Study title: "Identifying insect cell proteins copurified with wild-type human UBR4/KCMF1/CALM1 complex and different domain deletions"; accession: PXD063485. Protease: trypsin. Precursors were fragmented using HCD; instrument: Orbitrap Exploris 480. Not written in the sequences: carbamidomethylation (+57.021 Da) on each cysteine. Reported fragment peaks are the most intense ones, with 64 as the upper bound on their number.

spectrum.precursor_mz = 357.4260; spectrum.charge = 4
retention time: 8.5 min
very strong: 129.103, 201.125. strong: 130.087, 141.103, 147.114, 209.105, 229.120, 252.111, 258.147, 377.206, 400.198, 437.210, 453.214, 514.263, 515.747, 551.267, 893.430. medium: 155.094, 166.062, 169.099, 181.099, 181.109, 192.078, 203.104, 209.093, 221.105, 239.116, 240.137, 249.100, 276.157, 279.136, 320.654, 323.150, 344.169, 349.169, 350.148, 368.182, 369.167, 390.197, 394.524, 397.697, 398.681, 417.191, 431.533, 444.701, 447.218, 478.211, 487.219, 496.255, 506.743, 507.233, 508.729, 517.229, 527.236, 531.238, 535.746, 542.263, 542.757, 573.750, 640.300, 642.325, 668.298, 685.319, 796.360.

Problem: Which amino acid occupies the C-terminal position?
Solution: K (lysine).

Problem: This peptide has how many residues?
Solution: 12 residues.

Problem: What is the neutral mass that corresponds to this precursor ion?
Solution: Evaluating 4 × (m/z − 1.00728) gives 1425.675 Da.

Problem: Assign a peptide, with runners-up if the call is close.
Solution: VEPAHNHQHTEK
Assignment confidence: 0.99
Alternatives: none in contention

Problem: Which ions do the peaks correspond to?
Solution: 129.103: y1-18, 130.087: y1-17, 141.103: internal PA-28, 147.114: y1, 169.099: internal PA, 181.109: internal AH-28, 201.125: a2, 209.105: internal AH, 221.105: internal HT-18, 229.120: b2, 239.116: internal HT, 252.111: internal HN, 258.147: y2-18, 276.157: y2, 323.150: internal AHN, 344.169: y8(3+), 377.206: y3, 390.197: y6(2+), 400.198: y10(3+), 447.218: y7(2+), 496.255: y4-18, 506.743: y8-18(2+), 507.233: y8-17(2+), 514.263: y4, 515.747: y8(2+), 517.229: internal HNHQ, 542.263: y9-18(2+), 542.757: y9-17(2+), 551.267: y9(2+), 642.325: y5, 685.319: internal PAHNHQ, 893.430: y7